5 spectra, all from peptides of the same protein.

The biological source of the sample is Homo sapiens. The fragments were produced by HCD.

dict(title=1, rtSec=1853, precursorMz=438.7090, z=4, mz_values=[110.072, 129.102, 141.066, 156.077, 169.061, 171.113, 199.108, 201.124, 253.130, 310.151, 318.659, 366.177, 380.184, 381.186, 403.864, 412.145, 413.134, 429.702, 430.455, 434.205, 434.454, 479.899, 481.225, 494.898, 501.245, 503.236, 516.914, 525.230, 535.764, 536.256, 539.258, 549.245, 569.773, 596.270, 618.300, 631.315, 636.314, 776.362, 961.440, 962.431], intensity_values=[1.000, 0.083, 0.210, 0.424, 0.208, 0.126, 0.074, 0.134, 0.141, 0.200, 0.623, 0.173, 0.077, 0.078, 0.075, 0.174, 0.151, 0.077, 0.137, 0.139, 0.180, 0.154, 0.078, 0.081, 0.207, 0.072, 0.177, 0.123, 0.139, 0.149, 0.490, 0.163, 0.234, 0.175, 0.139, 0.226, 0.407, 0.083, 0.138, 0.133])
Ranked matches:
#1 QGEDLAHVQ[+0.9840]HPTGAGPH	99%
Peak identities: 110.072 imm. H; 156.077 y1+; 169.061 b2-NH3+; 171.113 internal PT-CO; 199.108 internal PT; 253.130 y2+; 310.151 y3+; 318.659 y7++; 366.177 internal HVQ[+0.9840]; 380.184 y11+++; 381.186 y4+; 403.864 y12+++; 412.145 b4-H2O+; 413.134 b4-NH3+; 434.205 parent-H2O++++; 434.454 parent-NH3++++; 479.899 y14+++; 481.225 b9-H2O++; 501.245 y10++; 503.236 internal HVQ[+0.9840]H; 525.230 b5-H2O+; 539.258 y6+; 569.773 y11++; 596.270 b6-H2O+; 618.300 y7-H2O+; 636.314 y7+; 961.440 b9-H2O+; 962.431 b9-NH3+

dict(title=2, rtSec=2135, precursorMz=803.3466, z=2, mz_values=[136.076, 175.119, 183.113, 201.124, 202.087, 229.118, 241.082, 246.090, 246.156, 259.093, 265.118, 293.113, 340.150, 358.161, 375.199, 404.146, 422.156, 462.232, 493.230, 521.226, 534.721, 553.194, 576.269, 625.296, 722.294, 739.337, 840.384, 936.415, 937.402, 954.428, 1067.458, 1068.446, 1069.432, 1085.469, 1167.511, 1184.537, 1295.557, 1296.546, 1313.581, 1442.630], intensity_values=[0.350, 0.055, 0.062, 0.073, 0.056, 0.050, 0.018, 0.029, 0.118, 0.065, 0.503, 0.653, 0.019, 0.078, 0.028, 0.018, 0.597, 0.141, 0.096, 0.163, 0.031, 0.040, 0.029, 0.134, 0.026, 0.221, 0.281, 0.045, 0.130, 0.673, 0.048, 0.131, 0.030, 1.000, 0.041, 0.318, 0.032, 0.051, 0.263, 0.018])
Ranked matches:
#1 YEEVMNTNYSEAR	99%
Peak identities: 136.076 imm. Y; 175.119 y1+; 201.124 internal EV-CO; 229.118 internal EV; 241.082 internal EE-H2O; 246.090 internal MN; 246.156 y2+; 259.093 internal EE; 265.118 a2+; 293.113 b2+; 340.150 internal EEV-H2O; 358.161 internal EEV; 375.199 y3+; 404.146 b3-H2O+; 422.156 b3+; 462.232 y4+; 493.230 a4+; 521.226 b4+; 534.721 y9-NH3++; 625.296 y5+; 739.337 y6+; 840.384 y7+; 936.415 y8-H2O+; 937.402 y8-NH3+; 954.428 y8+; 1067.458 y9-H2O+; 1068.446 y9-NH3+; 1085.469 y9+; 1167.511 y10-NH3+; 1184.537 y10+; 1296.546 y11-NH3+; 1313.581 y11+; 1442.630 y12+

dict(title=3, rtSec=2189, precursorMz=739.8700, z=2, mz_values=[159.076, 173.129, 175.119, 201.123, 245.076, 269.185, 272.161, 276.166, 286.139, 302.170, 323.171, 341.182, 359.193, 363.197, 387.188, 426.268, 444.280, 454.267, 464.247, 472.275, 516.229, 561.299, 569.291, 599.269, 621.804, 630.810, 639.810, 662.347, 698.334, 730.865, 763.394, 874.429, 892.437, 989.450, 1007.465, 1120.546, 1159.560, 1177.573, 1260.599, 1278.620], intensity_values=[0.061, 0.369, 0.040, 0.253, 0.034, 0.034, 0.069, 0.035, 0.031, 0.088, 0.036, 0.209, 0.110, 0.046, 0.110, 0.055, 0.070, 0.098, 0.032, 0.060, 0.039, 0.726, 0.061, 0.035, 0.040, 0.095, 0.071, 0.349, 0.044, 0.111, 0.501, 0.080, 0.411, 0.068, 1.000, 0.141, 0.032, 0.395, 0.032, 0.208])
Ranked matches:
#1 SLTGLDETTPTSTR	99%
Peak identities: 159.076 internal TG; 173.129 a2+; 175.119 y1+; 201.123 b2+; 245.076 internal DE; 272.161 internal LTG; 276.166 y2+; 286.139 internal GLD; 302.170 b3+; 341.182 b4-H2O+; 359.193 b4+; 363.197 y3+; 387.188 internal TGLD; 444.280 a5+; 454.267 b5-H2O+; 464.247 y4+; 472.275 b5+; 561.299 y5+; 569.291 b6-H2O+; 630.810 y12-H2O++; 639.810 y12++; 662.347 y6+; 698.334 b7-H2O+; 730.865 parent-H2O++; 763.394 y7+; 874.429 y8-H2O+; 892.437 y8+; 989.450 y9-H2O+; 1007.465 y9+; 1120.546 y10+; 1159.560 y11-H2O+; 1177.573 y11+; 1260.599 y12-H2O+; 1278.620 y12+

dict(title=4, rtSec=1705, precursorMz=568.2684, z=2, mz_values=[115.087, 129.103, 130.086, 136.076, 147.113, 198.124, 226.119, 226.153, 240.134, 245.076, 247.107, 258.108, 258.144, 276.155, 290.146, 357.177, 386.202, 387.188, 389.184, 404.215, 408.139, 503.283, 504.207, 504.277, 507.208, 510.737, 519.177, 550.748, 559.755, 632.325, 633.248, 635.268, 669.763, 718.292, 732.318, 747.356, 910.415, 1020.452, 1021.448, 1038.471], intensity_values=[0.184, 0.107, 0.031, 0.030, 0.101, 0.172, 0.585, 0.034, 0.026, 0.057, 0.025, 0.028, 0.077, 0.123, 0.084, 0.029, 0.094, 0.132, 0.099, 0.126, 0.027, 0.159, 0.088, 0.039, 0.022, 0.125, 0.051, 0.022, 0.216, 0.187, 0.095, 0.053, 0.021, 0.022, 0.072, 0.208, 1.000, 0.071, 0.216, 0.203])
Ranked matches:
#1 PQYDEVQEK	99%
Peak identities: 129.103 y1-H2O+; 130.086 y1-NH3+; 136.076 imm. Y; 147.113 y1+; 198.124 a2+; 226.119 b2+; 245.076 internal DE; 258.108 internal QE; 258.144 y2-H2O+; 276.155 y2+; 357.177 internal EVQ; 386.202 y3-H2O+; 387.188 y3-NH3+; 389.184 b3+; 404.215 y3+; 408.139 internal YDE; 503.283 y4+; 504.207 b4+; 507.208 internal YDEV; 510.737 y8-H2O++; 559.755 parent-NH3++; 632.325 y5+; 633.248 b5+; 732.318 b6+; 747.356 y6+; 910.415 y7+; 1020.452 y8-H2O+; 1021.448 y8-NH3+; 1038.471 y8+

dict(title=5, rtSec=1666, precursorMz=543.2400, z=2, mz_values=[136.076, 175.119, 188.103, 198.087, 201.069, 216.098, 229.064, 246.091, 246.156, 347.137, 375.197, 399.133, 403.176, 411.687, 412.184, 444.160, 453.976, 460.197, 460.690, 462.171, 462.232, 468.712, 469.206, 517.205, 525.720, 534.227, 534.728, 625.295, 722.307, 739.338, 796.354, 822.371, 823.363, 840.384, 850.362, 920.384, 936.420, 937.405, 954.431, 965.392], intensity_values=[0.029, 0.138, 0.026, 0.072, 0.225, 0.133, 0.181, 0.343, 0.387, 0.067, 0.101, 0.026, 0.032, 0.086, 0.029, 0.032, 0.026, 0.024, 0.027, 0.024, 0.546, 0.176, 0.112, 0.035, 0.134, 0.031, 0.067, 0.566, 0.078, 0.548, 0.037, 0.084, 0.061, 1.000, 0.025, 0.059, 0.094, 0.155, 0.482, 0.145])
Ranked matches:
#1 MNTNYSEAR	99%
Peak identities: 136.076 imm. Y; 175.119 y1+; 188.103 internal NT-CO; 198.087 internal NT-H2O; 216.098 internal NT; 229.064 b2-NH3+; 246.091 b2+; 246.156 y2+; 347.137 b3+; 375.197 y3+; 411.687 y7-H2O++; 412.184 y7-NH3++; 444.160 b4-NH3+; 462.232 y4+; 468.712 y8-H2O++; 469.206 y8-NH3++; 534.227 parent-H2O++; 534.728 parent-NH3++; 625.295 y5+; 722.307 y6-NH3+; 739.338 y6+; 822.371 y7-H2O+; 823.363 y7-NH3+; 840.384 y7+; 936.420 y8-H2O+; 937.405 y8-NH3+; 954.431 y8+

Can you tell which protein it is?
Transmembrane protein 51 (TMEM51, Q9NW97).

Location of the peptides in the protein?
QGEDLAHVQHPTGAGPH (93-109), YEEVMNTNYSEAR (134-146), MNTNYSEAR (138-146), SLTGLDETTPTSTR (163-176), PQYDEVQEK (237-245).

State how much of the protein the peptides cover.
53 of 253 residues covered (21%).